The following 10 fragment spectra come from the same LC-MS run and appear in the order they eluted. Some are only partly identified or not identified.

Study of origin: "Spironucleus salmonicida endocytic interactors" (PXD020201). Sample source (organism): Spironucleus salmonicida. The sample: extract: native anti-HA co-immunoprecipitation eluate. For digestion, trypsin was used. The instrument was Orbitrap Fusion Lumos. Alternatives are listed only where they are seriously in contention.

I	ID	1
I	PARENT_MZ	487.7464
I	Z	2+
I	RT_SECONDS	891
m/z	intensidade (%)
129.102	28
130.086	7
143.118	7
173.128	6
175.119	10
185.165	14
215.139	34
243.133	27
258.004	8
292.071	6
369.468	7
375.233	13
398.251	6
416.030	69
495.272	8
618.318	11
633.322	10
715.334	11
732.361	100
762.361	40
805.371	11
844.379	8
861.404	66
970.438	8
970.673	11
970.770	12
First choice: IENNESLR
Chance of being right: 0.90
Intensity explained: 52%; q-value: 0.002
Labelled peaks: y1 at 175.119 | a2 at 215.139 | b2 at 243.133 | y3 at 375.233 | y5 at 618.318 | y6-NH3 at 715.334 | y6 at 732.361 | y7-NH3 at 844.379 | y7 at 861.404

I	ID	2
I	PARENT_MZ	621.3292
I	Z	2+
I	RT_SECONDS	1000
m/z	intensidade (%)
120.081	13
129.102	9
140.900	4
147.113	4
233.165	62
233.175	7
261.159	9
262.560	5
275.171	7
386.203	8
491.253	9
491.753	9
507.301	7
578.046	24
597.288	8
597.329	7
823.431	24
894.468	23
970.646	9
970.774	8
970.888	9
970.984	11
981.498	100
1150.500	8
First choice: FISAYEKQQK
Chance of being right: 0.95
Intensity explained: 72%; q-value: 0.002; From protein: 5'-3' exoribonuclease 2 (SS50377_14399, V6LYE0); Residues: 96-105
Labelled peaks: F immonium at 120.081 | y1-H2O at 129.102 | y1 at 147.113 | a2 at 233.165 | b2 at 261.159 | y2 at 275.171 | y3-NH3 at 386.203 | y8²⁺ at 491.253 | y8²⁺ iso1 at 491.753 | y6 at 823.431 | y7 at 894.468 | y8 at 981.498

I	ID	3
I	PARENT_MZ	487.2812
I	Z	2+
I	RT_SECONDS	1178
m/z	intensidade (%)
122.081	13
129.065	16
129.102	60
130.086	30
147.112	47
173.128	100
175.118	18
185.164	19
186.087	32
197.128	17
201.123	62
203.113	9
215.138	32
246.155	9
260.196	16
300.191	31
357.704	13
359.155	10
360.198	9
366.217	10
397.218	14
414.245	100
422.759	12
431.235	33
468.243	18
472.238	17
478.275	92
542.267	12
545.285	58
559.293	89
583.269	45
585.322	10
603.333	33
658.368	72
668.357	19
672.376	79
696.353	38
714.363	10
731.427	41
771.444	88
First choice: ELKDDIIK
Chance of being right: 0.95
Intensity explained: 44%; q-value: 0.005; From protein: Cilia- and flagella-associated protein 52 (SS50377_17913, V6LPE6); Residues: 389-396
Labelled peaks: y1-H2O at 129.102 | y1-NH3 at 130.086 | y1 at 147.112 | a2 at 215.138 | y2 at 260.196 | y6-NH3²⁺ at 357.704 | KDD internal at 359.155 | y6²⁺ at 366.217 | y7-NH3²⁺ at 414.245 | y7²⁺ at 422.759 | b4-H2O at 468.243 | LKDD internal at 472.238 | p-H2O²⁺ at 478.275 | b5-H2O at 583.269 | y5-H2O at 585.322 | y5 at 603.333 | b6-H2O at 696.353 | b6 at 714.363 | y6 at 731.427

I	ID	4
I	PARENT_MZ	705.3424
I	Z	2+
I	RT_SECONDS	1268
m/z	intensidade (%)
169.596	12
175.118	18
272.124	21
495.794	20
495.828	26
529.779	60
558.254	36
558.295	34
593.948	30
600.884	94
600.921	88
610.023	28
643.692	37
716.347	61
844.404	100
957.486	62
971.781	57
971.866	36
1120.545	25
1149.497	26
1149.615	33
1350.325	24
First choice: TSTYLQQEFHR
Chance of being right: 0.98
Intensity explained: 31%; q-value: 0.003; From protein: Kinase, CAMK CAMKL (SS50377_11173, V6LV92); Residues: 458-468
Labelled peaks: y1 at 175.118 | b3-H2O at 272.124 | y5 at 716.347 | y6 at 844.404 | y7 at 957.486 | y8 at 1120.545

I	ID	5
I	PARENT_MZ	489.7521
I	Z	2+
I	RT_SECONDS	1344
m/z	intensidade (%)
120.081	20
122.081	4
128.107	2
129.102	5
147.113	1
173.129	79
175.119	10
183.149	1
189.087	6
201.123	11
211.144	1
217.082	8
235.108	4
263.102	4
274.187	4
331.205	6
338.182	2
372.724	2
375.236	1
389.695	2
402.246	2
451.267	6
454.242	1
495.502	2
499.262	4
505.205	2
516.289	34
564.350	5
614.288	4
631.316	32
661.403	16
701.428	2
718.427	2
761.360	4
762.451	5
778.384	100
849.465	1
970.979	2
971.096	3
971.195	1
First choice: SIFDNQVR
Chance of being right: 0.95
Intensity explained: 79%; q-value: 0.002; From protein: Cilia- and flagella-associated protein 52 (SS50377_17913, V6LPE6); Residues: 265-272
Labelled peaks: F immonium at 120.081 | a2 at 173.129 | y1 at 175.119 | b2 at 201.123 | FD-CO internal at 235.108 | FD internal at 263.102 | y2 at 274.187 | y6²⁺ at 389.695 | y3 at 402.246 | y4-NH3 at 499.262 | FDNQ internal at 505.205 | y4 at 516.289 | y5-NH3 at 614.288 | y5 at 631.316 | y6-NH3 at 761.360 | y6 at 778.384

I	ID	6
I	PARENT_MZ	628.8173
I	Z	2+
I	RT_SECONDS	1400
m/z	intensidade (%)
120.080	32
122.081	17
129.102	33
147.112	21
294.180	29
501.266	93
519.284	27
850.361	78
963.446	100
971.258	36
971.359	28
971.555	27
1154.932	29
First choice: RFDQESSLFK
Chance of being right: 0.85
Intensity explained: 53%; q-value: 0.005; From protein: Kinesin-like protein (SS50377_14652, V6LLA7); Residues: 553-562
Labelled peaks: F immonium at 120.080 | y1-H2O at 129.102 | y1 at 147.112 | y2 at 294.180 | b7 at 850.361 | b8 at 963.446

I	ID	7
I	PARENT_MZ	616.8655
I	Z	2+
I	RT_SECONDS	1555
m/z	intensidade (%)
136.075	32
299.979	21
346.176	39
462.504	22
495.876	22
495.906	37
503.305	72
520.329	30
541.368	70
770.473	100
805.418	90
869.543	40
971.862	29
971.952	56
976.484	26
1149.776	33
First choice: LSYVTQPILAK
Chance of being right: 0.90
Intensity explained: 39%; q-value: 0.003; From protein: Mismatch repair protein (SS50377_12127, V6M382); Residues: 515-525
Labelled peaks: Y immonium at 136.075 | b3-H2O at 346.176 | y5 at 541.368 | y7 at 770.473 | y8 at 869.543

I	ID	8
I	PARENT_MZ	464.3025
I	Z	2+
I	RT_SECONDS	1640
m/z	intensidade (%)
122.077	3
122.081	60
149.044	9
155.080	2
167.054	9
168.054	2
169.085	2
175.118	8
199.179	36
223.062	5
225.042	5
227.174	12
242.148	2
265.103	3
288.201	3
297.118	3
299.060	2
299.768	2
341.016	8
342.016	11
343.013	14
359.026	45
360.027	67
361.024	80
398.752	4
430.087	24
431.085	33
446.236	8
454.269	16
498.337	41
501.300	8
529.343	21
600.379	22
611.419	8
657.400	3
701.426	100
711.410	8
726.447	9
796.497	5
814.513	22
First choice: ILTALQLR
Chance of being right: 0.95
Intensity explained: 32%; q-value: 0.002; From protein: Uncharacterized protein (SS50377_14093, V6LZ39); Residues: 493-500
Labelled peaks: y1 at 175.118 | a2 at 199.179 | b2 at 227.174 | y2 at 288.201 | y7-H2O²⁺ at 398.752 | y4 at 529.343 | y5 at 600.379 | y6 at 701.426 | y7-H2O at 796.497 | y7 at 814.513

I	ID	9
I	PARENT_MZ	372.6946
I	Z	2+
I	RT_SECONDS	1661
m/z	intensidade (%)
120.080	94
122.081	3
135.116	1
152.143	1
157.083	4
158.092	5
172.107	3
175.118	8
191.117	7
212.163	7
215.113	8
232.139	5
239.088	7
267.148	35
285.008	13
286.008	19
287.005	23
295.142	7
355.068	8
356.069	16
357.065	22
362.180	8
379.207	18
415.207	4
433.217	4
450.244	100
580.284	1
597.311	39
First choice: none found

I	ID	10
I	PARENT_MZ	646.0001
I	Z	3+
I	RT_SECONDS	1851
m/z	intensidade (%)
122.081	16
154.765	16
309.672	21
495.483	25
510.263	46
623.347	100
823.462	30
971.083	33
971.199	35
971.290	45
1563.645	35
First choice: AGQQSRNELESLLFSTR
Chance of being right: 0.60
Labelled peaks: y4 at 510.263 | y5 at 623.347 | y7 at 823.462